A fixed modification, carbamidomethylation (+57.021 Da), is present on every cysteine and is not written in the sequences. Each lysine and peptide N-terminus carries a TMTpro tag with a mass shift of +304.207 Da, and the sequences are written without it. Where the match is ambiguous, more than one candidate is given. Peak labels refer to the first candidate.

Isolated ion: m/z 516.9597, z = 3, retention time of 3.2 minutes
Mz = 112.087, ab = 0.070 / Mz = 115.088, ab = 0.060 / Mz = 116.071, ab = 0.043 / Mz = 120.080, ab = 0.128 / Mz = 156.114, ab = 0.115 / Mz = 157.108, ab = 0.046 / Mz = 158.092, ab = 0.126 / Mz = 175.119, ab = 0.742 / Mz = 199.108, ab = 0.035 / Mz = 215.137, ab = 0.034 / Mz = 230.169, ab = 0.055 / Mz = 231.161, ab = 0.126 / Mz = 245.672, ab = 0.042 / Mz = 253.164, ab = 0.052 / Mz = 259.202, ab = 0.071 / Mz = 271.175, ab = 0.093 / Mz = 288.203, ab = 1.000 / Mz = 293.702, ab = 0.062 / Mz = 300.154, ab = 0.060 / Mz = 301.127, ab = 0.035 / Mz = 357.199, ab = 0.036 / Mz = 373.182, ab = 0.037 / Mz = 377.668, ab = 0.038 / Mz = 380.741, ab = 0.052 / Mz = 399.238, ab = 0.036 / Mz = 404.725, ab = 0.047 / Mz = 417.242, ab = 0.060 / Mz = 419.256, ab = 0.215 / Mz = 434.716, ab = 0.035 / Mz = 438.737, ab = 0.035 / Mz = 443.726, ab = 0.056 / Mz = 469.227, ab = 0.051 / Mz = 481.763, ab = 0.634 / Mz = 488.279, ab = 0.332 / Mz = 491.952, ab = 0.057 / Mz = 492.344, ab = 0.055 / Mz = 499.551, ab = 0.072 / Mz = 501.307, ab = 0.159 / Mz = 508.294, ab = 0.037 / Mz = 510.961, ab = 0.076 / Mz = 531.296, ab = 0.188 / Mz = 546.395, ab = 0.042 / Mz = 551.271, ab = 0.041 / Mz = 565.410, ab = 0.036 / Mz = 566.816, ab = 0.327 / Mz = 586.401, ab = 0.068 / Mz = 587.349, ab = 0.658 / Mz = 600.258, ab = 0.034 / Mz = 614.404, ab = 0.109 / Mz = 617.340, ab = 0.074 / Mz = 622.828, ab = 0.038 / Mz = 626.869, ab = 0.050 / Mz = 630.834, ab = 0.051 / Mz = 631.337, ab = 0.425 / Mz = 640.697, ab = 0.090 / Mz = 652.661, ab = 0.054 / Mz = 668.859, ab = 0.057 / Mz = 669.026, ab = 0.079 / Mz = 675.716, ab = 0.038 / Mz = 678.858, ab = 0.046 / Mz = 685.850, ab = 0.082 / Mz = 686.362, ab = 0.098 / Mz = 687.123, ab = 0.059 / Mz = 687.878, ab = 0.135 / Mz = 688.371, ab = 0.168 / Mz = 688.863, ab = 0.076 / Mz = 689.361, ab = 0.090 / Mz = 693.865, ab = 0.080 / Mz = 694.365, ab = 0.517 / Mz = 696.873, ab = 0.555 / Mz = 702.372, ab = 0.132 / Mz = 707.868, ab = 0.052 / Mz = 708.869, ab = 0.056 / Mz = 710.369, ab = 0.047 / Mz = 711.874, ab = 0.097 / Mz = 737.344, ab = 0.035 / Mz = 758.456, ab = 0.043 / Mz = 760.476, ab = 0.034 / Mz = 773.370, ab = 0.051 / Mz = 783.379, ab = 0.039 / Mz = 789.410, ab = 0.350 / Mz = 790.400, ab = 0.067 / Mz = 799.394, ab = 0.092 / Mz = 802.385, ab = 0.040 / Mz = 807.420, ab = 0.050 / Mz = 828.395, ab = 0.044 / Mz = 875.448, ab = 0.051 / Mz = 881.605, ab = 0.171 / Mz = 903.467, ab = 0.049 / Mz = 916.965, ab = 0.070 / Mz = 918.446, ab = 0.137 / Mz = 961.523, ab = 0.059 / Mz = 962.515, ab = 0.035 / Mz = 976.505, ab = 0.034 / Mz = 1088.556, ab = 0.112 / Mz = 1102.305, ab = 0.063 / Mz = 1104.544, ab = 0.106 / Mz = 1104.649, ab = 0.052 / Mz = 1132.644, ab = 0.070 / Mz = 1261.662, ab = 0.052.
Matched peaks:
y1	175.119
y2	288.203
y3	417.242
y4	488.279
y5	587.349
y6	702.372
y7	789.410
y8	918.446
y10	1088.556
b1++	231.161
b4++	380.741
b6	962.515
b6++	481.763
b7++	531.296
b8	1132.644
b8++	566.816
b9	1261.662
b9++	631.337
b10++	687.878
y1-H2O	157.108
y1-NH3	158.092
y2-NH3	271.175
y3-H2O	399.238
b2-NH3	501.307
b3-NH3	614.404
b9-NH3++	622.828
prec-H2O+++	510.961
internal GLE	300.154
imm R-NH3	112.087
Peptide matches:
1. RGLESDVAELR (prob. 0.99)
Modifications: only the fixed ones
Matched intensity: 54%
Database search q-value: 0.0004
From protein: Lamin-B2 (LMNB2, Q03252)
Precursor neutral mass: 1547.857 Da
Stretches of unproven order: G2-L3

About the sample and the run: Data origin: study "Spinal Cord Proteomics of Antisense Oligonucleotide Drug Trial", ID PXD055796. The sample was prepared from Homo sapiens. Sample details: run type: fraction series; material: spinal cord tissue; extract: high-pH reversed-phase peptide fraction; fraction: 49. Digestion protease: trypsin. Spectra from Orbitrap Astral, fragmentation method HCD.